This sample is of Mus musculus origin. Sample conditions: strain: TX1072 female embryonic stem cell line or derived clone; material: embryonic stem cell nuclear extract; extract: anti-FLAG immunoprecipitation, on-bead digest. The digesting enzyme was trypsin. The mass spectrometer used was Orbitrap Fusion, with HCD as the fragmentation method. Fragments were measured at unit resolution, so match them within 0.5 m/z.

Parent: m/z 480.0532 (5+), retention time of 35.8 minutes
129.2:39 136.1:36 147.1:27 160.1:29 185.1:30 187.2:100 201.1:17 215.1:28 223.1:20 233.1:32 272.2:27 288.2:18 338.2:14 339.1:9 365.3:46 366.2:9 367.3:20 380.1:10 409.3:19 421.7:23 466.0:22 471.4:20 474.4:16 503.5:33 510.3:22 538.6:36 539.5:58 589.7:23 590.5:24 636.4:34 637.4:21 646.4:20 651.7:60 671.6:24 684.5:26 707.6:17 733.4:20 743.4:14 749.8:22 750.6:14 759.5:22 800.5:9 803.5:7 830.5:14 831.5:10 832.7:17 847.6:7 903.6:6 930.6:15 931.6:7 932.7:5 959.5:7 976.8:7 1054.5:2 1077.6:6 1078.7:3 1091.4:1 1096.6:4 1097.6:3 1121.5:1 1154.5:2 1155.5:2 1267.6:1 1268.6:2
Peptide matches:
#1 MTLVSNSHLGLFHQDKEAGAIK (firm)
PTMs: none; Formula: C105H170N30O32S; Error: -0.9 ppm; Matched intensity: 28%; Cleavages seen: 9 of 21; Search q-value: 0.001; Taxon: Mus musculus; Stretches of unproven order: M1-T2, S5-N6, H8-L9, G10-F12, Q14-I21
Peak annotations:
y(1)	147.1
y(9)	959.5
y(10)	1096.6
y(13)(2+)	707.6
y(15)(2+)	832.7
y(18)(2+)	976.8
y(18)(3+)	651.7
y(19)(3+)	684.5
b(2)	233.1
b(4)(2+)	223.1
b(6)	646.4
b(7)	733.4
b(7)(2+)	367.3
y(1)-H2O	129.2
b(2)-H2O	215.1
y(10)+i	1097.6